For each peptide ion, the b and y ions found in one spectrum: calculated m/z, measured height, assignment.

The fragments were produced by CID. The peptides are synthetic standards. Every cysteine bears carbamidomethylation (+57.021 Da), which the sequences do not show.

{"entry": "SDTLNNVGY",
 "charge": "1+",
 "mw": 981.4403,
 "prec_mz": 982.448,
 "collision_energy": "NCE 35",
 "mz_array": [417.198, 452.214, 531.241, 566.257, 645.284, 679.341, 744.352, 801.374],
 "intensity_array": [1, 2, 5, 5, 11, 3, 100, 12],
 "assignment": ["b4", "y4", "b5", "y5", "b6", "y6", "b7", "b8"]}

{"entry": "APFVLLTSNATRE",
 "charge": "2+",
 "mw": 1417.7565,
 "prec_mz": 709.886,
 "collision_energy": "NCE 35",
 "mz_array": [304.162, 316.166, 405.209, 415.234, 476.246, 502.772, 528.318, 552.306, 590.289, 625.841, 636.359, 641.402, 674.367, 677.321, 742.450, 778.369, 829.482, 891.453, 943.525, 1004.537, 1014.562, 1103.605, 1115.609, 1250.674, 1271.711],
 "intensity_array": [9, 10, 19, 18, 15, 3, 36, 3, 27, 5, 52, 46, 14, 66, 13, 100, 6, 78, 5, 57, 13, 17, 8, 7, 3],
 "assignment": ["y2", "b3", "y3", "b4", "y4", "y9^2", "b5", "y10^2", "y5", "y11^2", "b12^2", "b6", "y12^2", "y6", "b7", "y7", "b8", "y8", "b9", "y9", "b10", "y10", "b11", "y11", "b12"]}

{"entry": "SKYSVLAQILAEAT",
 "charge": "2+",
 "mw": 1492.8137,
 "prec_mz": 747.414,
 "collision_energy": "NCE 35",
 "mz_array": [216.134, 320.145, 379.198, 391.182, 439.243, 466.230, 504.266, 552.327, 565.298, 587.845, 617.350, 652.366, 678.382, 687.885, 703.898, 816.446, 877.478, 929.530, 990.562, 1028.599, 1103.646, 1115.631, 1174.683, 1278.694, 1303.726, 1374.763],
 "intensity_array": [2, 6, 3, 9, 2, 4, 21, 4, 40, 8, 28, 34, 88, 100, 36, 28, 36, 34, 48, 4, 54, 3, 36, 7, 24, 2],
 "assignment": ["b2", "y3", "b3", "y4", "b8^2", "b4", "y5", "b10^2", "b5", "b11^2", "y6", "b12^2", "b6", "b13^2", "y13^2", "y8", "b8", "y9", "b9", "y10", "b10", "y11", "b11", "y12", "b12", "b13"]}

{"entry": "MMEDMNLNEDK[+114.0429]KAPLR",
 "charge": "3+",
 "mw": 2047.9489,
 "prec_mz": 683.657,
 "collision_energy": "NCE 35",
 "mz_array": [263.088, 385.256, 392.131, 413.767, 456.293, 471.280, 507.158, 535.801, 584.388, 592.823, 638.198, 649.365, 706.386, 733.291, 752.241, 771.906, 797.339, 826.526, 829.420, 832.857, 865.325, 893.941, 937.926, 941.553, 959.461, 1223.438],
 "intensity_array": [9, 6, 5, 17, 6, 6, 5, 3, 6, 14, 6, 9, 27, 1, 2, 25, 1, 5, 39, 4, 2, 100, 1, 3, 61, 2],
 "assignment": ["b2", "y3", "b3", "y6^2", "y4", "y7^2", "b4", "y8^2", "y5", "y9^2", "b5", "y10^2", "y11^2", "b11^2", "b6", "y12^2", "b12^2", "y6", "y13^2", "b13^2", "b7", "y14^2", "b15^2", "y7", "y15^2", "b10"]}

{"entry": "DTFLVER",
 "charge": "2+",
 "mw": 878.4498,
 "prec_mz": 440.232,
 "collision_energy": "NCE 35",
 "mz_array": [175.119, 217.082, 304.162, 332.195, 364.150, 382.719, 403.230, 477.234, 516.314, 576.303, 663.382, 705.345],
 "intensity_array": [5, 31, 26, 22, 19, 2, 62, 31, 63, 17, 100, 5],
 "assignment": ["y1", "b2", "y2", "y5^2", "b3", "y6^2", "y3", "b4", "y4", "b5", "y5", "b6"]}

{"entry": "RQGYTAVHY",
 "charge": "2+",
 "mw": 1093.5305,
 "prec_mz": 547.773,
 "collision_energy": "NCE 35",
 "mz_array": [319.140, 388.706, 418.208, 457.236, 505.252, 606.299, 677.337, 776.405, 913.464],
 "intensity_array": [28, 2, 3, 75, 1, 1, 9, 100, 2],
 "assignment": ["y2", "b7^2", "y3", "b8^2", "b4", "b5", "b6", "b7", "b8"]}

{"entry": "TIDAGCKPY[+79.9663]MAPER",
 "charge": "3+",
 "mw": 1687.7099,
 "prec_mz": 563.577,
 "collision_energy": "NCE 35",
 "mz_array": [215.139, 330.166, 401.203, 472.251, 536.238, 543.720, 644.764, 680.283, 737.796, 746.350],
 "intensity_array": [5, 2, 2, 8, 2, 1, 6, 8, 100, 1],
 "assignment": ["b2", "b3", "b4", "y4", "y8^2", "b9^2", "y10^2", "y11^2", "y12^2", "b7"]}

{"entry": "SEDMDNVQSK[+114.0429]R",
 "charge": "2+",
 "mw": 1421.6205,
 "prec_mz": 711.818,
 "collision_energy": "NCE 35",
 "mz_array": [217.082, 332.109, 417.257, 423.233, 463.149, 480.746, 504.289, 546.267, 578.176, 603.780, 624.762, 632.347, 668.302, 692.219, 731.416, 791.288, 845.459, 919.346, 960.486, 1006.378, 1091.526, 1206.553, 1248.516],
 "intensity_array": [6, 24, 15, 2, 5, 8, 66, 17, 20, 57, 3, 100, 11, 10, 21, 23, 42, 10, 37, 2, 7, 9, 12],
 "assignment": ["b2", "b3", "y2", "y6^2", "b4", "y7^2", "y3", "y8^2", "b5", "y9^2", "b10^2", "y4", "y10^2", "b6", "y5", "b7", "y6", "b8", "y7", "b9", "y8", "y9", "b10"]}

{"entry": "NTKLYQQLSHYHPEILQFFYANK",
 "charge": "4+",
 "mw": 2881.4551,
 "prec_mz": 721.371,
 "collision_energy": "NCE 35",
 "mz_array": [261.156, 321.666, 332.193, 344.193, 374.703, 395.200, 405.216, 438.732, 457.277, 459.229, 495.256, 502.930, 505.256, 515.771, 537.607, 538.790, 557.284, 572.313, 580.622, 602.970, 607.320, 618.316, 620.340, 631.981, 636.835, 642.325, 656.011, 669.676, 685.361, 688.852, 698.697, 712.362, 748.399, 757.381, 789.393, 796.743, 805.907, 809.402, 835.422, 847.097, 851.097, 870.429, 874.776, 876.457, 889.795, 903.952, 917.452, 923.478, 926.971, 947.468, 983.513, 989.541, 1004.010, 1030.536, 1047.542, 1068.039, 1076.573, 1121.076, 1143.620, 1194.610, 1276.142, 1369.715],
 "intensity_array": [5, 3, 4, 2, 2, 4, 2, 5, 3, 5, 18, 3, 2, 5, 2, 7, 4, 9, 67, 11, 4, 99, 7, 11, 9, 43, 54, 11, 77, 29, 100, 40, 43, 76, 59, 7, 4, 13, 8, 29, 11, 21, 8, 16, 21, 25, 40, 11, 38, 24, 41, 8, 11, 20, 35, 4, 2, 12, 16, 11, 1, 2],
 "assignment": ["y2", "y5^2", "y3", "b3", "b6^2", "y6^2", "b10^3", "b7^2", "b4", "y7^2", "y4", "y12^3", "b12^3", "y8^2", "b13^3", "b9^2", "y13^3", "y9^2", "b14^3", "y14^3", "b10^2", "b15^3", "b5", "y15^3", "y10^2", "y5", "b16^3", "y16^3", "y11^2", "b11^2", "b17^3", "y17^3", "b6", "b12^2", "y6", "b19^3", "b13^2", "y19^3", "y13^2", "y20^3", "b20^3", "b14^2", "b21^3", "b7", "y21^3", "y14^2", "y7", "y22^3", "b15^2", "y15^2", "b16^2", "b8", "y16^2", "y8", "b17^2", "y17^2", "b9", "b18^2", "y9", "b19^2", "b20^2", "y11"]}

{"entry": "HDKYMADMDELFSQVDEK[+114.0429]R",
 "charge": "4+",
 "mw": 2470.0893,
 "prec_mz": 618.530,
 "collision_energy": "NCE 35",
 "mz_array": [175.119, 209.132, 225.769, 249.448, 253.093, 272.629, 273.653, 296.823, 325.833, 331.167, 338.150, 369.813, 373.668, 374.856, 380.701, 381.188, 412.551, 412.827, 417.257, 431.182, 444.730, 450.522, 455.565, 488.246, 493.907, 496.702, 499.544, 528.555, 537.587, 544.251, 546.299, 554.215, 561.781, 571.241, 575.930, 599.609, 604.264, 642.606, 643.289, 661.326, 675.292, 682.844, 697.643, 740.357, 746.329, 748.813, 760.395, 766.333, 778.684, 792.329, 805.878, 856.358, 861.356, 863.391, 888.453, 898.910, 905.892, 963.406, 964.430, 975.485, 992.396, 1027.927, 1107.423, 1122.554],
 "intensity_array": [1, 2, 3, 2, 4, 3, 2, 1, 2, 6, 3, 3, 4, 3, 10, 3, 2, 4, 15, 11, 6, 4, 3, 26, 7, 8, 11, 24, 8, 10, 22, 26, 34, 11, 21, 40, 33, 3, 10, 100, 76, 10, 5, 14, 7, 49, 49, 7, 10, 18, 43, 55, 13, 9, 8, 2, 7, 5, 2, 11, 4, 5, 2, 2],
 "assignment": ["y1", "y2^2", "b5^3", "b6^3", "b2", "b4^2", "y3^2", "y6^3", "y7^3", "y4^2", "b5^2", "b9^3", "b6^2", "y8^3", "y5^2", "b3", "y9^3", "b10^3", "y2", "b7^2", "y6^2", "b11^3", "y10^3", "y7^2", "y11^3", "b8^2", "b12^3", "b13^3", "y12^3", "b4", "y3", "b9^2", "y8^2", "b14^3", "y13^3", "y14^3", "b15^3", "b16^3", "y15^3", "y4", "b5", "y10^2", "y16^3", "y11^2", "b6", "b12^2", "y5", "b18^3", "y18^3", "b13^2", "y12^2", "b14^2", "b7", "y13^2", "y6", "y14^2", "b15^2", "b16^2", "y15^2", "y7", "b8", "b17^2", "b9", "y8"]}